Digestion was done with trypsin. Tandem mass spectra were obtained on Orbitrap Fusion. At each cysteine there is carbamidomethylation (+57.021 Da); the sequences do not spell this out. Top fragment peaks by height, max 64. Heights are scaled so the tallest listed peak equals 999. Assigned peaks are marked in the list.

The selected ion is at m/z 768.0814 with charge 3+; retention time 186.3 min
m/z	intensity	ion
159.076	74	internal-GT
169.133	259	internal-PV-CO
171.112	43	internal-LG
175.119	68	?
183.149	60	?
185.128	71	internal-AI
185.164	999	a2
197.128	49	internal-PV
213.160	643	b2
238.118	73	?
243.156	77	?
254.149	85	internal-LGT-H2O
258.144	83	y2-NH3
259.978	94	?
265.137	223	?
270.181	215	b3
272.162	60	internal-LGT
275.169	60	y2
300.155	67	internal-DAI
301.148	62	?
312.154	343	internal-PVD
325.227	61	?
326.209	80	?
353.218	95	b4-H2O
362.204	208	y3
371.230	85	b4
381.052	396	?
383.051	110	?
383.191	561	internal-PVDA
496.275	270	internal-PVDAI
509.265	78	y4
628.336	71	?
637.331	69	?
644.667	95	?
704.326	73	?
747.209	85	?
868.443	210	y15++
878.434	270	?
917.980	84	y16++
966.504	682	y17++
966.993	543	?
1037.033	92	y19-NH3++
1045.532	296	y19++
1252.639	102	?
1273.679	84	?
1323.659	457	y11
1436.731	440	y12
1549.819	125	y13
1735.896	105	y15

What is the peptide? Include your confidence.
VLGTPVDAIIATEDREIFSQK (confident)

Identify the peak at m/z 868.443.
m/z 868.443 = y15++; the last 15 residues (DAIIATEDREIFSQK), charge 2+.

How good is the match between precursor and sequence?
The theoretical value, m/z 768.0812, yields a relative error of +0.3 ppm.

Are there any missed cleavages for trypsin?
The sequence shows 1: after R15.